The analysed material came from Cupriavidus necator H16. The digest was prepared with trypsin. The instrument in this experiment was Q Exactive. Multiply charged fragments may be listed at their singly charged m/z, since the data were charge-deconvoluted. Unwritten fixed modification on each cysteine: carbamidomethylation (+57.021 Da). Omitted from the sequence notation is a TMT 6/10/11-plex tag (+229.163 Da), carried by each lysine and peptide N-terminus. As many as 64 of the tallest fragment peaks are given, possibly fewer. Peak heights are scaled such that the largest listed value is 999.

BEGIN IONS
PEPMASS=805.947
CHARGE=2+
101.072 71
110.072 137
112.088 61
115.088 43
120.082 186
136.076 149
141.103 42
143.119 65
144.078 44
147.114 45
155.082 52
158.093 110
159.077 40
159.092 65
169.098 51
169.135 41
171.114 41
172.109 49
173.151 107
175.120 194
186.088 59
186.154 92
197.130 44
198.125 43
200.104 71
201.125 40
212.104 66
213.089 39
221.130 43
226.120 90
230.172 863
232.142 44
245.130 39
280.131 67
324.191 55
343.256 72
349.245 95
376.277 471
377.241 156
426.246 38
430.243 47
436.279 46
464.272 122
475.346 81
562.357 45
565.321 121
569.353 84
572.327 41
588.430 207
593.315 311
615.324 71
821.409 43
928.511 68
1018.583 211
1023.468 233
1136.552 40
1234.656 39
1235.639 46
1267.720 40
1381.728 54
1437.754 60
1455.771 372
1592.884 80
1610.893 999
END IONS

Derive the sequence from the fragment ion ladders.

With m/z 805.947 and charge 2+, the precursor has a neutral mass of 1609.879 Da.

The y series goes from the C-terminus, and its starting value is water plus a proton (19.018):
y1 376.277: +357.259 = K(+229.16)
y2 475.346: +99.069 = V
y3 588.430: +113.084 = L/I
y ion 1018.583: +430.153 = unidentified residues
y ion 1234.656: +216.073 = a mass that would fit D + T, or E + S
Last y -> MH+ (whole peptide): 376.23 = F with the terminal +229.16

Reading the b ions from the N-terminus, with a proton (1.007) as the start:
b1 377.241: +376.234 = F with the terminal +229.16
b2 464.272: +87.031 = S
b3 593.315: +129.043 = E
b5 821.409: +228.094 = a mass that would fit D + L/I, or E + V, or M + P, or N + N
b7 1023.468: +202.059 = a mass that would fit A + M, or D + S
b8 1136.552: +113.084 = L/I
Delta mass, final b ion to full peptide (MH+ minus water): 456.32 = a mass that would fit K(+229.16) + V

Together the steps give FSE(228.094 Da)(202.059 Da)LVK, with each open stretch written as its mass. L is written for L/I.

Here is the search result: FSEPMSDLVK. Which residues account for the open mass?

- PM: calculated 228.093, observed 228.094
- SD: calculated 202.059, observed 202.059
Total: 1609.879 Da calculated, 1609.879 Da from the precursor.

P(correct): 99%
Ions assigned: {"120.082": "immonium F", "230.172": "intact tag", "349.245": "a1", "376.277": "y1", "377.241": "b1", "436.279": "a2", "464.272": "b2", "475.346": "y2", "565.321": "a3", "588.430": "y3", "593.315": "b3", "821.409": "b5", "1018.583": "y7", "1023.468": "b7", "1136.552": "b8", "1234.656": "y9", "1610.893": "prec"}